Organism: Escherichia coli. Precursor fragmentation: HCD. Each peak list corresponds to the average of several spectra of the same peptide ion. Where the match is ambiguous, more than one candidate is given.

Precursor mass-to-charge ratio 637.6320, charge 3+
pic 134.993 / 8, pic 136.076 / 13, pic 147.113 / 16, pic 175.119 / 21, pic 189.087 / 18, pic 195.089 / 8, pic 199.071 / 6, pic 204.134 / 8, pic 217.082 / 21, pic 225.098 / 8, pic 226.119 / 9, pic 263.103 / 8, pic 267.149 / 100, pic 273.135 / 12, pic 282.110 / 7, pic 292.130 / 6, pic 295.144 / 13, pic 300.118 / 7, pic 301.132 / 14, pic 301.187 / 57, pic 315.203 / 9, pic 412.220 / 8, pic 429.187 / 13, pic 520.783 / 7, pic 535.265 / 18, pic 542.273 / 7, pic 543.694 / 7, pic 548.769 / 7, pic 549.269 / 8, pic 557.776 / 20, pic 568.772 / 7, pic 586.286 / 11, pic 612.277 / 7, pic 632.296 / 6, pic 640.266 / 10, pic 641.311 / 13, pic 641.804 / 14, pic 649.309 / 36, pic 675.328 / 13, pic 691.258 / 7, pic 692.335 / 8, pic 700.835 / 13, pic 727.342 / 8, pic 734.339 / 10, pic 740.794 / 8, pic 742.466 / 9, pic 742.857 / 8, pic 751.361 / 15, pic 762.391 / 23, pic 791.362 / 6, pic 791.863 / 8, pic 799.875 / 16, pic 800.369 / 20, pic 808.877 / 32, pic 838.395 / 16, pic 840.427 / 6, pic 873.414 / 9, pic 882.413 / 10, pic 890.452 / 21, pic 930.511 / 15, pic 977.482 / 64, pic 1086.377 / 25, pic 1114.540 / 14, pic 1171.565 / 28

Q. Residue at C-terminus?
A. Arginine (R).

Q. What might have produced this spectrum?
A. {"FFDTTQGHSQINGCTVR": "99%"}

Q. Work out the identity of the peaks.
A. y1+ = 175.119; y5+ = 535.265; y6+ = 649.309; y7+ = 762.391; y8+ = 890.452; y9+ = 977.482; y10+ = 1114.540; y10++ = 557.776; y11+ = 1171.565; y11++ = 586.286; y13++ = 700.835; y14++ = 751.361; y15++ = 808.877; y16++ = 882.413; b2+ = 295.144; y10-H2O++ = 548.769; y12-H2O++ = 641.311; y12-NH3++ = 641.804; y14-NH3++ = 742.857; y15-H2O++ = 799.875; y15-NH3++ = 800.369; a2+ = 267.149; internal-DT-CO = 189.087; internal-GH = 195.089; internal-DT-H2O = 199.071; internal-DT = 217.082; internal-HS = 225.098; internal-FD = 263.103; y10-H2O++ M+1 = 549.269

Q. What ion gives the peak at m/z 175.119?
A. You are looking at y1+ at m/z 175.119, which corresponds to the last residue (R), charge 1+.

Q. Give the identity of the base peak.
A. The peak at m/z 267.149 belongs to a2+, i.e. the first 2 residues (FF), charge 1+, minus CO.